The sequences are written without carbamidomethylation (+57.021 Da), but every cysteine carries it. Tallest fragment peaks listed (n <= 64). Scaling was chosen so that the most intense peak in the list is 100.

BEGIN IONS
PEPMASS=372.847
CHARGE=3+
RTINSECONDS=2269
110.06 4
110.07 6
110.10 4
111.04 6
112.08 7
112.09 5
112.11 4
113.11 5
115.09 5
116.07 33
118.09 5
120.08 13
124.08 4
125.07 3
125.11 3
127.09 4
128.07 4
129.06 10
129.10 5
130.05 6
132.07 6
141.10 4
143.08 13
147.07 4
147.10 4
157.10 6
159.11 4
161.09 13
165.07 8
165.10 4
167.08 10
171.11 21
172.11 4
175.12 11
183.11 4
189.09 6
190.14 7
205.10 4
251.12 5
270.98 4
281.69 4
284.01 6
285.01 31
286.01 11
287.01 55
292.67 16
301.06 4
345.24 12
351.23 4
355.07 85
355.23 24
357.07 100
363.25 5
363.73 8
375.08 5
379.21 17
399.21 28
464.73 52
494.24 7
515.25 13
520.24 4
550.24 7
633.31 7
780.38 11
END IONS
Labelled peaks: 175.12 = y1+ +R; 379.21 = y3+ +FG; 494.24 = y4+ +D; 399.21 = y6++ +FR; 464.73 = y7++ +M; 515.25 = y8++ +T; 189.09 = b2+ +ST; 633.31 = y5-NH3+; 780.38 = y6-NH3+; 161.09 = a2+; 550.24 = int(MFRD); 112.09 = Imm-R-NH3; 120.08 = Imm-F
Candidate sequences: {"STMFRDFGR": 0.99}
Modifications: none
Explained intensity: 24%
Backbone bonds with an ion: 6 of 8
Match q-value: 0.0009

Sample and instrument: The sample under study is from Homo sapiens. The study asks how the H3K27M histone mutation shapes HLA class I peptide presentation in paediatric diffuse midline glioma. Patient-derived H3K27M-mutant cell lines and isogenic lines with the mutant allele knocked out were profiled by immunopeptidomics, basal and after IFN-gamma stimulation. This subset holds the untreated BT245 parental and knockout samples, each as two acetonitrile fraction pools. Experimental condition: strain: BT245; material: cells; genotype: H3K27M mutant (parental); health: diffuse midline glioma, H3K27-altered; treatment: untreated; medium: tumour stem medium; extract: HLA class I immunoprecipitation (W6/32). No protease was added before measurement. Fragmentation was carried out by HCD, with Orbitrap Exploris 480 as the instrument.